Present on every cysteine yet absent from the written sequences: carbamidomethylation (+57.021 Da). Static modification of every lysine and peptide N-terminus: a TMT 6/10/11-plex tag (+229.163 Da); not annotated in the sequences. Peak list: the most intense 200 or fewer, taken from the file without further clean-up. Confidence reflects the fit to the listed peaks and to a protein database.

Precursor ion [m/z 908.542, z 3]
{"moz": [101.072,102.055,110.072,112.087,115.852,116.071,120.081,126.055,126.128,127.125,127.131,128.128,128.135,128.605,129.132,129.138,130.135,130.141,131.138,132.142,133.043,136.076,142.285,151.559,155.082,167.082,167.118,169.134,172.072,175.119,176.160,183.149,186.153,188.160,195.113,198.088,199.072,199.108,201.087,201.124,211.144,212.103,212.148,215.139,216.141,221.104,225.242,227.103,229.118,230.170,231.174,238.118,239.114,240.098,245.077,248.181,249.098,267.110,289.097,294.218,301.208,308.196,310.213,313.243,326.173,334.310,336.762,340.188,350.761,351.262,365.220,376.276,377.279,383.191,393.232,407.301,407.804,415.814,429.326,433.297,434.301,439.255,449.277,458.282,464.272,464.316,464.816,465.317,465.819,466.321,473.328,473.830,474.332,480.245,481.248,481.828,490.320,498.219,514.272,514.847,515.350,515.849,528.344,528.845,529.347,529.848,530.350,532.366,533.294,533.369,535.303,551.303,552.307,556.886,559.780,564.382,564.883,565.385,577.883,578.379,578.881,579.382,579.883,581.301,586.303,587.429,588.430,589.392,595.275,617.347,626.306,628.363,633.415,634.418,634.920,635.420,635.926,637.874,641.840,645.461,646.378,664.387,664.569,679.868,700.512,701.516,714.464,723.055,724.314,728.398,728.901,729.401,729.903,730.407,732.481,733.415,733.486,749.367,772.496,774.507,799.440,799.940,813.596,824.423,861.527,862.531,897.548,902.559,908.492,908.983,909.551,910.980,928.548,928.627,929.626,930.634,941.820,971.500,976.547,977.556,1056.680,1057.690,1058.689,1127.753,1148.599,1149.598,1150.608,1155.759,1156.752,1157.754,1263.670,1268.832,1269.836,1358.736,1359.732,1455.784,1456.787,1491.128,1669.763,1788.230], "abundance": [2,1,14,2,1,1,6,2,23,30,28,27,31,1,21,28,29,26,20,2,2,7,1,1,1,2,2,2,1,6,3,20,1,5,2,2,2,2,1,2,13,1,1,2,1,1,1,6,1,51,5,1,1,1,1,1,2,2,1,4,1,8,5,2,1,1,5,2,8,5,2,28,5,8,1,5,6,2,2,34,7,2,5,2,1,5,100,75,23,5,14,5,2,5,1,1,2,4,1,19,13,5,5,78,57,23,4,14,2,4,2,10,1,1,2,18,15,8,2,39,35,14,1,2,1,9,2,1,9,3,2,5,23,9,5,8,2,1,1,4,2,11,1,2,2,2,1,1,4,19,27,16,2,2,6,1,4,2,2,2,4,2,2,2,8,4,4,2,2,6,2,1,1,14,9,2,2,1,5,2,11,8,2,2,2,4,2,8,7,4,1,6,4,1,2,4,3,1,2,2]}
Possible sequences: {"KLLDQVIPPIGDDEVTVGK": "99%"}
Mods: only the fixed ones; Chemical formula: C115[13C]12H214N25[15N]3O36; Calculated mass: 2722.6089 Da; Bonds covered: 16 of 18; Cleavage: one end was not made by the enzyme
Explained peaks: [(101.072, "Q immonium"), (102.055, "E immonium"), (126.128, "reporter"), (127.125, "reporter"), (127.131, "reporter"), (128.128, "reporter"), (128.135, "reporter"), (129.132, "reporter"), (129.138, "reporter"), (130.135, "reporter"), (130.141, "reporter"), (131.138, "reporter"), (132.142, "reporter isotope"), (167.118, "int. PP-28"), (183.149, "int. IP-28"), (195.113, "int. PP"), (201.124, "int. VT"), (211.144, "int. IP"), (212.148, "int. IP isotope"), (229.118, "int. LD"), (230.170, "intact tag"), (231.174, "intact tag isotope"), (245.077, "int. DE"), (294.218, "b(1)(2+)"), (308.196, "int. IPP"), (310.213, "int. VIP"), (350.761, "b(2)(2+)"), (351.262, "b(2)(2+) isotope"), (365.220, "int. PPIG"), (376.276, "y(1)"), (377.279, "y(1) isotope"), (383.191, "int. PIGD"), (407.301, "b(3)(2+)"), (433.297, "y(2)"), (434.301, "y(2) isotope"), (464.816, "b(4)(2+)"), (465.317, "b(4)(2+) isotope"), (465.819, "b(4)(2+) 2nd isotope"), (466.321, "b(4)(2+) 3rd isotope"), (480.245, "int. PPIGD"), (481.248, "int. PPIGD isotope"), (498.219, "int. PIGDD"), (528.845, "b(5)(2+)"), (529.347, "b(5)(2+) isotope"), (529.848, "b(5)(2+) 2nd isotope"), (530.350, "b(5)(2+) 3rd isotope"), (532.366, "y(3)"), (533.369, "y(3) isotope"), (578.379, "b(6)(2+)"), (578.881, "b(6)(2+) isotope"), (579.382, "b(6)(2+) 2nd isotope"), (579.883, "b(6)(2+) 3rd isotope"), (587.429, "b(1)"), (588.430, "b(1) isotope"), (595.275, "int. PPIGDD"), (633.415, "y(4)"), (634.418, "y(4) isotope"), (635.420, "y(4) 2nd isotope"), (679.868, "y(11)(2+)"), (700.512, "b(2)"), (701.516, "b(2) isotope"), (714.464, "y(5)-18"), (728.398, "y(12)(2+)"), (728.901, "y(12)(2+) isotope"), (729.401, "y(12)(2+) 2nd isotope"), (729.903, "y(12)(2+) 3rd isotope"), (732.481, "y(5)"), (733.486, "y(5) isotope"), (813.596, "b(3)"), (861.527, "y(6)"), (862.531, "y(6) isotope"), (928.627, "b(4)"), (929.626, "b(4) isotope"), (930.634, "b(4) 2nd isotope"), (976.547, "y(7)"), (977.556, "y(7) isotope"), (1056.680, "b(5)"), (1057.690, "b(5) isotope"), (1058.689, "b(5) 2nd isotope"), (1127.753, "a(6)"), (1148.599, "y(9)"), (1155.759, "b(6)"), (1156.752, "b(6) isotope"), (1157.754, "b(6) 2nd isotope"), (1268.832, "b(7)"), (1269.836, "b(7) isotope"), (1358.736, "y(11)"), (1359.732, "y(11) isotope"), (1455.784, "y(12)"), (1456.787, "y(12) isotope")]

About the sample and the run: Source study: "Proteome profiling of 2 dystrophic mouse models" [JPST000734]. Taxon: Mus musculus. Experimental condition: strain: C57BL/6 background; material: tibialis anterior muscle; health: mixed: healthy and Duchenne muscular dystrophy models; time: 80 weeks of age; multiplexed genotypes: wild type, mdx, mdx52 (3 mice each); fraction: IEF fraction 35. Protease: trypsin. Mass spectrometer: Q Exactive. Fragmentation method: HCD.